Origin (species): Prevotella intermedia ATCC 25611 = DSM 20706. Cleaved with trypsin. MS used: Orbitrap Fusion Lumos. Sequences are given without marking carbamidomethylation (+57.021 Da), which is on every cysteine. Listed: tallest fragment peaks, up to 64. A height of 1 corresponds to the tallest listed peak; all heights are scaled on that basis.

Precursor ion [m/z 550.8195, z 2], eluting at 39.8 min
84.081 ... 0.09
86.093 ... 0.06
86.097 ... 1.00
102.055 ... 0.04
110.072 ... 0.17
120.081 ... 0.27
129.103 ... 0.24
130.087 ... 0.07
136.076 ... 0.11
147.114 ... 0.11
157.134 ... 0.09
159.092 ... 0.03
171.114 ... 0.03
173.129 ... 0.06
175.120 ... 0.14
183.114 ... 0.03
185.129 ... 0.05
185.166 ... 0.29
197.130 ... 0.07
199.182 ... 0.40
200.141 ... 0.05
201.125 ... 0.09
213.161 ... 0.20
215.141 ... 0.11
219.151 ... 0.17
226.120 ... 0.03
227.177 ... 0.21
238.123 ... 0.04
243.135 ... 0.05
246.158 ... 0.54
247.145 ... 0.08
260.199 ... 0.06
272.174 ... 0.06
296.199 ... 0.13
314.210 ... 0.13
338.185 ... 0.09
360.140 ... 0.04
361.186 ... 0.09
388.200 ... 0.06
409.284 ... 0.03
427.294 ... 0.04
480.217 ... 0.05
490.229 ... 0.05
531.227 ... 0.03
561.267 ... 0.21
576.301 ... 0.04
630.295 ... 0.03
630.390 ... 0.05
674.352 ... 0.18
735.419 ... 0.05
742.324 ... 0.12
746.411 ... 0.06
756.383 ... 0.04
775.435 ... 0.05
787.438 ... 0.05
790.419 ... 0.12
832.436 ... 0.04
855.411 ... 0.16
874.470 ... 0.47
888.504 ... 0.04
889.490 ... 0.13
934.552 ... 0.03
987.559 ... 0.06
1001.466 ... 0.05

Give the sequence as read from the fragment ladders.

The neutral mass is 1099.624 Da for the 2+ precursor at m/z 550.8195.

In the y series, reading runs from the C-terminus and begins at water plus a proton (19.018):
y1 175.120: +156.102 = R
y2 246.158: +71.038 = A
y3 361.186: +115.028 = D
y4 490.229: +129.043 = E
y5 561.267: +71.038 = A
y6 674.352: +113.085 = L/I
y7 787.438: +113.086 = L/I
y8 874.470: +87.032 = S
y9 987.559: +113.089 = L/I
Remaining mass between the last y ion and MH+: 113.07 = L/I

Reading the b ions from the N-terminus, with a proton (1.007) as the start:
b2 227.177: +226.170 = maybe L/I + L/I
b3 314.210: +87.033 = S
b4 427.294: +113.084 = L/I

This spectrum was matched to ILSLIAEDAR, which has a computed mass of 1099.624 Da. Note that the steps do not separate L from I.

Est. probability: 99%
Peak assignments: Imm-L/I 86.097, y2 246.158, y8 874.470, a2 199.182, y5 561.267, b2 227.177, y6 674.352, y1 175.120, b3-18 296.199, b3 314.210, internal IA-28 157.134, y3 361.186, internal LS 201.125, y9 987.559, internal LS-28 173.129, y7 787.438, internal IA 185.129, y4 490.229, b4 427.294, Imm-E 102.055, internal LS-18 183.114, b4-18 409.284